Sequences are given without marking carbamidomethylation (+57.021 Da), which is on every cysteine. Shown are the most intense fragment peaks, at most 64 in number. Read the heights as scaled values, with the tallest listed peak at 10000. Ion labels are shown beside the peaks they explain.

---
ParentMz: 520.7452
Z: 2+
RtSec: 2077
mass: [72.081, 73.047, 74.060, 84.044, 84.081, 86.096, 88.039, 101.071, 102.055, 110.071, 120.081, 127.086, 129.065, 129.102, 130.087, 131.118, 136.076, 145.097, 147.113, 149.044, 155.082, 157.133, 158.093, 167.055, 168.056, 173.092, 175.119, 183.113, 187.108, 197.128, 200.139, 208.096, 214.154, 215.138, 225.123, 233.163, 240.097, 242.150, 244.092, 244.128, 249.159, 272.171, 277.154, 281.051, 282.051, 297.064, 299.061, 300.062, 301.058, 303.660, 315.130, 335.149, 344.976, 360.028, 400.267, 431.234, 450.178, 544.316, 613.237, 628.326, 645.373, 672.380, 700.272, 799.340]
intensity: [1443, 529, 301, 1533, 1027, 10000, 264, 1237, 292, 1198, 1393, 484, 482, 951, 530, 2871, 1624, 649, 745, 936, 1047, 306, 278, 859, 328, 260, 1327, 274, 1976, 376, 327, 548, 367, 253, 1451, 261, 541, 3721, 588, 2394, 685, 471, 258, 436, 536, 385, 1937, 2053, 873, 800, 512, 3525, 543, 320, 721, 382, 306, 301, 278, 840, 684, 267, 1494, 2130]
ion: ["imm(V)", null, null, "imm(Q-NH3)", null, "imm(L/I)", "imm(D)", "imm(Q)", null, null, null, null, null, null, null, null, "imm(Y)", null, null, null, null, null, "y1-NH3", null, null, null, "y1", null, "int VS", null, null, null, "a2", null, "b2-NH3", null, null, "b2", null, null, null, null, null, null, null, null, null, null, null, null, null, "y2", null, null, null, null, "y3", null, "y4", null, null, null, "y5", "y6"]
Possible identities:
- LQVSYDCR - confident, 99%
Calculated mass: 1039.4757 Da | Explained intensity: 49% | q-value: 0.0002 | Source protein: Retrotransposon-derived protein PEG10 (PEG10, Q86TG7) | Taxon: Homo sapiens | Precursor neutral mass: 1039.476 Da

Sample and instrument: Organisms in this study: Caenorhabditis elegans and Homo sapiens. The protein sample was treated with trypsin for digestion. Mass spectrometer: Q Exactive HF. Fragmentation method: HCD.